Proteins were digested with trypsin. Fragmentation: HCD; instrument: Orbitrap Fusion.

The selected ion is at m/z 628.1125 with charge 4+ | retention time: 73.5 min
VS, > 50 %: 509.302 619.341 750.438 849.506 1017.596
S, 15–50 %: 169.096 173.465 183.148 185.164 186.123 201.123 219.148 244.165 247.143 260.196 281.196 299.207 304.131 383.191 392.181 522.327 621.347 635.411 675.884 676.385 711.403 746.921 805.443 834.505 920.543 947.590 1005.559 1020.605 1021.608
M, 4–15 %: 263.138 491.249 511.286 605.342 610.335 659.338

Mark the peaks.
260.196 y_2, 522.327 y_4, 635.411 y_5, 750.438 y_6, 849.506 y_7, 920.543 y_8, 1017.596 y_9, 509.302 y_9(2+), 186.123 b_2, 299.207 b_3, 511.286 b_5, 619.341 b_12(2+), 675.884 b_13(2+), 711.403 b_14(2+), 746.921 b_15(2+), 169.096 b_2-NH3, 281.196 b_3-H2O, 247.143 b_5-H2O(2+), 610.335 b_12-H2O(2+), 263.138 internal-YV, 383.191 internal-PAVD, 392.181 internal-DLY, 491.249 internal-VDLY, 659.338 internal-PAVDLY, 676.385 b_13(2+) 13C

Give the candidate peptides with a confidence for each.
1) GKLPDPSKVESVIAAPAVDLYVLK | 99%

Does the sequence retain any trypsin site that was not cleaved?
2, located after K2 and K8.

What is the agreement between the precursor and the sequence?
The m/z calculates to 628.1124, so the error is +0.2 ppm.